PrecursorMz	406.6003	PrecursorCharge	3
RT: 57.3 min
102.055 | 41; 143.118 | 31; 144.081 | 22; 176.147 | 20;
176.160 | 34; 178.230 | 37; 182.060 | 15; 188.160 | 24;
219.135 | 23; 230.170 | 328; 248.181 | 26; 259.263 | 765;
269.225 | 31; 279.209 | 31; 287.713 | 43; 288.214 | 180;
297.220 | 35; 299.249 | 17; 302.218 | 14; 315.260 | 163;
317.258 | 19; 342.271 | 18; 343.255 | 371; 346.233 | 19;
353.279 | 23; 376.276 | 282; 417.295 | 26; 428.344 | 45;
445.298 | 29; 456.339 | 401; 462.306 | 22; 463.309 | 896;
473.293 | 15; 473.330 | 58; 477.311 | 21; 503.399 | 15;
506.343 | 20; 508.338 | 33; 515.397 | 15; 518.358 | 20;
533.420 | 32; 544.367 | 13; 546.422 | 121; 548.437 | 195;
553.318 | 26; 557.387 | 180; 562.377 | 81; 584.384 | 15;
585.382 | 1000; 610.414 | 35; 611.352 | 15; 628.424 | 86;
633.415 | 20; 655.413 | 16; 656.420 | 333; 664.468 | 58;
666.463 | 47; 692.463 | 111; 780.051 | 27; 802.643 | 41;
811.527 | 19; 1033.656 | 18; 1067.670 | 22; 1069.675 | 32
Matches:
* (tmt)-ILEAVSK(tmt) | confident
Chemical formula: C50[13C]8H102N10[15N]2O15
Calculated mass: 1216.7797 Da
Intensity explained: 63%
Bond coverage: 6 of 6
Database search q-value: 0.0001
Source protein: Phosphate acetyltransferase (pta, P39646)
Location: 29-35
Observed mass: 1216.779 Da
Assigned peaks: imm(E) at 102.055; intact tag at 230.170; a1 at 315.260; b1 at 343.255; y1 at 376.276; a2 at 428.344; y2-H2O at 445.298; b2 at 456.339; y2 at 463.309; y3-H2O at 544.367; a3 at 557.387; y3 at 562.377; b3 at 585.382; a4 at 628.424; y4 at 633.415; b4 at 656.420

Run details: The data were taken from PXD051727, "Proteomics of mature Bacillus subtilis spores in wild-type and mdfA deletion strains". Sample from Bacillus subtilis PY79. Conditions of this sample: strain: PY79; material: mature spores; extract: high pH reversed-phase peptide fraction; fraction: 5. Protease used: trypsin. MS used: Orbitrap Fusion.